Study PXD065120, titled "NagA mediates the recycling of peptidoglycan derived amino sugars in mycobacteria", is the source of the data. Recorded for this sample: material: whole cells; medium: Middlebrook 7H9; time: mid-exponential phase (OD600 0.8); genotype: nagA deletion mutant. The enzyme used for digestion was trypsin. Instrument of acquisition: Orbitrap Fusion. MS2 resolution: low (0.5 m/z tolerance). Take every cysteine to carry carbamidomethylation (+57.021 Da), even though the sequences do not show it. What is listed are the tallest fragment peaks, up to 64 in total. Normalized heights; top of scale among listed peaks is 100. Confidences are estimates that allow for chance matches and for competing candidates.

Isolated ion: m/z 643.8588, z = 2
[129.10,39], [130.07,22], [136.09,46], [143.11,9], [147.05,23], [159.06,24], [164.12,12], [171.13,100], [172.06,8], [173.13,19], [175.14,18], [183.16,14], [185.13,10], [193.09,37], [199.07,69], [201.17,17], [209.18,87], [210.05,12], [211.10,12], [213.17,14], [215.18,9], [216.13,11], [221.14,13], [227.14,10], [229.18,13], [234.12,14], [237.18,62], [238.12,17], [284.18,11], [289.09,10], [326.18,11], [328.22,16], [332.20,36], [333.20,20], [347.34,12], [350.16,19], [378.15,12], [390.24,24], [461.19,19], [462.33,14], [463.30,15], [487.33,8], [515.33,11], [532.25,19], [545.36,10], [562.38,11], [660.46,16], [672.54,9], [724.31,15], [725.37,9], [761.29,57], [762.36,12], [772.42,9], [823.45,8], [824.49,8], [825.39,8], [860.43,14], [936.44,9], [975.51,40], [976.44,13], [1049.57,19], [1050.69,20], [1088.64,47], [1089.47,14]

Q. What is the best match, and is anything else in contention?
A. VVLDVTQAAGWK (very high, 99%)

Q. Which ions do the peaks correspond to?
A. y1-H2O = 129.10, y1 = 147.05, W immonium = 159.06, a2 = 171.13, b2 = 199.07, a3 = 284.18, y2 = 333.20, y3 = 390.24, y4 = 461.19, y5 = 532.25, y7 = 761.29, y7 13C = 762.36, y8 = 860.43, b10-H2O = 936.44, y9 = 975.51, y9 13C = 976.44, y10 = 1088.64, y10 13C = 1089.47